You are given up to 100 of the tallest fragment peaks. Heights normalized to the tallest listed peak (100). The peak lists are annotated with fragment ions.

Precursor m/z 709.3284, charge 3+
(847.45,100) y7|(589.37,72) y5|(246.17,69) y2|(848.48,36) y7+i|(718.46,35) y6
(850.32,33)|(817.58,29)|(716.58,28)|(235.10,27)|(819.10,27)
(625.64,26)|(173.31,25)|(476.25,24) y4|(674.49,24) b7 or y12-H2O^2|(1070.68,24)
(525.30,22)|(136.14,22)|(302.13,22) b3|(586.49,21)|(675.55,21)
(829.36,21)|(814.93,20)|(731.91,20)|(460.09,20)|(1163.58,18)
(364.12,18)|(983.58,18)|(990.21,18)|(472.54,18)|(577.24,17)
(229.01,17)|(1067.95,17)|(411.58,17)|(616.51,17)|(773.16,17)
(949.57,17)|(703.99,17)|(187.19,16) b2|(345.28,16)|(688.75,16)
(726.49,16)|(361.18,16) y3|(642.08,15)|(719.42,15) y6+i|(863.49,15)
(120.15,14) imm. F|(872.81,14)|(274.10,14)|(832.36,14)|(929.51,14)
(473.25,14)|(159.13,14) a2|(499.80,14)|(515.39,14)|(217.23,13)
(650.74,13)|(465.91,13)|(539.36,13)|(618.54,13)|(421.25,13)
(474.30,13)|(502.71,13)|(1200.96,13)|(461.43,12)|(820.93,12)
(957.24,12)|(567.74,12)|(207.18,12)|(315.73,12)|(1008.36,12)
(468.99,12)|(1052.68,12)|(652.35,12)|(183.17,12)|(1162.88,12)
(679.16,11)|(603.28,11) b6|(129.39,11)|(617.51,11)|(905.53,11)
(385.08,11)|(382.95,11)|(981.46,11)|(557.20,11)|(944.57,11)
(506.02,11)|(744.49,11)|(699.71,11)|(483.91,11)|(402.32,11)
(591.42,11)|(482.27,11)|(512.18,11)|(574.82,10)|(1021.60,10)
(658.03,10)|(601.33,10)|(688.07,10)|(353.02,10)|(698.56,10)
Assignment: VSDGPFASFNGTVEEIDDAR (99%)
Formula: C91H136N24O35
Mass error: +1.6 ppm
Share of listed intensity explained: 26%
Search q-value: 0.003
Source protein: Transcription termination/antitermination protein NusG (nusG, A0A1S1P0P0)
Protein positions: 132-151
Measured neutral mass: 2124.963 Da

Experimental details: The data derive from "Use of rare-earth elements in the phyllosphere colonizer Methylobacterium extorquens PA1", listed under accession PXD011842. Species of origin: Methylorubrum extorquens PA1. Proteolysis was carried out with trypsin. Mass spectrometer: Orbitrap Fusion. Fragmentation method: HCD. Fragment tolerance: 0.5 m/z.